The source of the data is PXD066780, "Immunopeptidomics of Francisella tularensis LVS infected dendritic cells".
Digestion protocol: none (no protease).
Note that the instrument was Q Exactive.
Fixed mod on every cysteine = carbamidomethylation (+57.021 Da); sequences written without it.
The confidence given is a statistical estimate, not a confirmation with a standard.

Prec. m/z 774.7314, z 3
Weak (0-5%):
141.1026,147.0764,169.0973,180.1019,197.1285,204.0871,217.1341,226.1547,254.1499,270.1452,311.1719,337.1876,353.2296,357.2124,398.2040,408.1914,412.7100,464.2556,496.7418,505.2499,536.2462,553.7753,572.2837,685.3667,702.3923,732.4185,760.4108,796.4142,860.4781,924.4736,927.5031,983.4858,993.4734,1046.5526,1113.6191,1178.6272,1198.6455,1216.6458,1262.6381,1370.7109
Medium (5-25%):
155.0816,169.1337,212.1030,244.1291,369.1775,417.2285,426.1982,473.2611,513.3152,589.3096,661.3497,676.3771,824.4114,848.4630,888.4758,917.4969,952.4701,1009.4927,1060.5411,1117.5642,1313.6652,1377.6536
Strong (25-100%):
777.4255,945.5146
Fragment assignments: 945.5146 = y8, 777.4255 = y6, 1009.4927 = b8, 1117.5642 = y10, 244.1291 = y2, 848.4630 = y7, 1313.6652 = b12-CH4SO, 473.2611 = y8(2+), 676.3771 = y5, 952.4701 = b7, 888.4758 = b7-CH4SO, 1060.5411 = y9, 369.1775 = PVGD internal, 824.4114 = b6, 1377.6536 = b12, 589.3096 = PATYR internal, 661.3497 = b5, 417.2285 = b3, 155.0816 = GP internal, 513.3152 = y4, 353.2296 = b3-CH4SO, 141.1026 = PA-CO internal, 169.0973 = PA internal, 464.2556 = y8-H2O(2+), 1370.7109 = y13, 197.1285 = b2-CH4SO, 505.2499 = b8(2+), 702.3923 = PATYRL internal, 927.5031 = y8-H2O, 553.7753 = b9(2+), 796.4142 = a6, 147.0764 = y1, 254.1499 = GPV internal, 760.4108 = b6-CH4SO, 983.4858 = b17(2+), 924.4736 = a7, 1262.6381 = b11, 408.1914 = PFY internal, 311.1719 = GPVG internal, 496.7418 = b8-NH3(2+), 357.2124 = y3, 270.1452 = PAT internal, 412.7100 = b6(2+)
Possible sequences:
  IM(+15.99)RPFYQGPVGDPATYRLPQ (99%)
Chemical formula: C106H160N28O29S
Calculated monoisotopic mass: 2321.1627 Da
Mass error: +4.2 ppm
Matched intensity: 85%
Cleavages seen: 16 of 19
Source protein: Matrix metalloproteinase-25 (Mmp25, Q3U435)
Location: 304-323
Precursor neutral mass: 2321.172 Da